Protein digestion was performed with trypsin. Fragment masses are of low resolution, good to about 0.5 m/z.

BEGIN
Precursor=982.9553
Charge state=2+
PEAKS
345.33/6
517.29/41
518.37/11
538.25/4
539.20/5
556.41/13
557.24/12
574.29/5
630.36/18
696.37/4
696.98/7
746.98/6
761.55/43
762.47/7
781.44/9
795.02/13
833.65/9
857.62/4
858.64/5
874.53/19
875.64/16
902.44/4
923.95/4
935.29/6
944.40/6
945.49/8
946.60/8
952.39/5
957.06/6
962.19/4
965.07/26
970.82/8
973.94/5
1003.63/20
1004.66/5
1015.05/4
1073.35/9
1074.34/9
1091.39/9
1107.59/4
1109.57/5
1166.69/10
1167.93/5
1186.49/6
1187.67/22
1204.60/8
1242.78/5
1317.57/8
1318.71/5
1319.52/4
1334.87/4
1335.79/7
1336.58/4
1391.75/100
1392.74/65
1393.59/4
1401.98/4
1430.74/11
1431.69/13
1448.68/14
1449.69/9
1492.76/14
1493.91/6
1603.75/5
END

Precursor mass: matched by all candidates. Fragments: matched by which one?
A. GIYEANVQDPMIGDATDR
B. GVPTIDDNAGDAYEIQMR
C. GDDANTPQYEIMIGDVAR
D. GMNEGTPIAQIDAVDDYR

C. Matches (b and y ions) = 4 for A, 0 for B, 17 for C and 0 for D.

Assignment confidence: 99%
Annotation: 345.33: y3 | 517.29: y5 | 630.36: y6 | 761.55: y7 | 874.53: y8 | 1003.63: y9 | 1166.69: y10 | 1391.75: y12 | 696.37: y12^2 | 1492.76: y13 | 746.98: y13^2 | 574.29: b6 | 1091.39: b10 | 1204.60: b11 | 1448.68: b13 | 857.62: y8-NH3 | 795.02: y14-H2O^2 | 781.44: b8-H2O | 944.40: b9-H2O | 1186.49: b11-H2O | 1317.57: b12-H2O | 1430.74: b13-H2O | 1431.69: b13-NH3 | 1603.75: b15-NH3 | 945.49: b9-NH3 or y17-H2O^2 | 518.37: y5 isotope | 762.47: y7 isotope | 1004.66: y9 isotope | 1392.74: y12 isotope | 1449.69: b13 isotope | 1493.91: y13 isotope